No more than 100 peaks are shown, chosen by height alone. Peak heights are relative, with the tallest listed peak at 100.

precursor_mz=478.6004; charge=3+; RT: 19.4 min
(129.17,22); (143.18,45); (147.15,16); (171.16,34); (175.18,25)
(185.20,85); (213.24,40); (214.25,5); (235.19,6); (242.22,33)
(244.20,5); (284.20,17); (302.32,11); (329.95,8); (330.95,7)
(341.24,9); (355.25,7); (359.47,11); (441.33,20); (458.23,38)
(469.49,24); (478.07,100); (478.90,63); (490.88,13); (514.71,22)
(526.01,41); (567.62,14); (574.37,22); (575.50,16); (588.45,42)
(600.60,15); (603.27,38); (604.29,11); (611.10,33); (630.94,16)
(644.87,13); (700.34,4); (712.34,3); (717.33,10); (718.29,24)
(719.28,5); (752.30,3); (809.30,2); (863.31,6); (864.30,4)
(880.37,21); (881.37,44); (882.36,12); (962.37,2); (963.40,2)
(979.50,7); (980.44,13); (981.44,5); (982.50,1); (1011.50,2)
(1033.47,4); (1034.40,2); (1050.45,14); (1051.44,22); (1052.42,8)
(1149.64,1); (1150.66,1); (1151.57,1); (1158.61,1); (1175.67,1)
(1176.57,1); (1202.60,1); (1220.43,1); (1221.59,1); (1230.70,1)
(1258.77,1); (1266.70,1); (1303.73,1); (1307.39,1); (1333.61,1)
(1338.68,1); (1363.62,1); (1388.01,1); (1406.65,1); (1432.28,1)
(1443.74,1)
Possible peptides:
  VLAVAVYN[+0.9840]HYKR, high, 95%
Modified residues: deamidation on N8; Elemental formula: C67H104N18O17; Monoisotopic mass: 1432.7827 Da; Explained intensity: 42%; Observed mass: 1432.779 Da; Order not fixed by the main ion series: V1-L2, H9-K11
Peaks accounted for: 175.18 is y1 | 185.20 is a2 | 213.24 is b2 | 284.20 is b3 | 302.32 is y4++ | 355.25 is a4 | 441.33 is y6++ | 490.88 is y7++ | 526.01 is y8++ | 603.27 is y4 | 604.29 is y4 iso1 | 611.10 is y10++ | 700.34 is y5-H2O | 718.29 is y5 | 719.28 is y5 iso1 | 881.37 is y6 | 882.36 is y6 iso1 | 980.44 is y7 | 981.44 is y7 iso1 | 1033.47 is y8-H2O | 1034.40 is y8-H2O iso1 | 1051.44 is y8 | 1052.42 is y8 iso1 | 1221.59 is y10

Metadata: The sample was digested using trypsin. Fragmentation was carried out by HCD, with Orbitrap Fusion as the instrument. Fragment masses are of low resolution, good to about 0.5 m/z.